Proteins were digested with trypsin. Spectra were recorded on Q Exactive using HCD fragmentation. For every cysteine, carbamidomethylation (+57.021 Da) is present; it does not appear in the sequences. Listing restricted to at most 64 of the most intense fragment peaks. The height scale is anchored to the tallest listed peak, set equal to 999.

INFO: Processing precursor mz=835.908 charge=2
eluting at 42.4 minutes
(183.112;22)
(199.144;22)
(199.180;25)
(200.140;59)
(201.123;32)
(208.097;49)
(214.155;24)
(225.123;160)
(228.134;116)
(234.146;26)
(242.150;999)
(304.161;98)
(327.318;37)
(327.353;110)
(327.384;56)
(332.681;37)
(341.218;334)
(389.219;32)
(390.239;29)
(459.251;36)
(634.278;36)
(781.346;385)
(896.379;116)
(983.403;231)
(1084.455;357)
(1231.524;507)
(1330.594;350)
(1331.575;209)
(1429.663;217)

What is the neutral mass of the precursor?
Mass (neutral) 1669.801 Da, computed as (m/z − 1.00728) × 2.

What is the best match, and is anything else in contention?
LQVVFTSDFSNEER, probability 99%

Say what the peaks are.
304.161,y2
634.278,y5
781.346,y6
896.379,y7
983.403,y8
1084.455,y9
1231.524,y10
1330.594,y11
1429.663,y12
242.150,b2
341.218,b3
225.123,b2-NH3
214.155,a2
199.144,VV internal
200.140,QV-CO internal
228.134,QV internal

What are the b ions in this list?
b2 and b3.

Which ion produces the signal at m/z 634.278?
m/z 634.278 is assigned as y5, that is, the last 5 residues (SNEER), charge 1+.

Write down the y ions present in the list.
y2, y5, y6, y7, y8, y9, y10, y11 and y12.

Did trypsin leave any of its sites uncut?
No missed cleavages.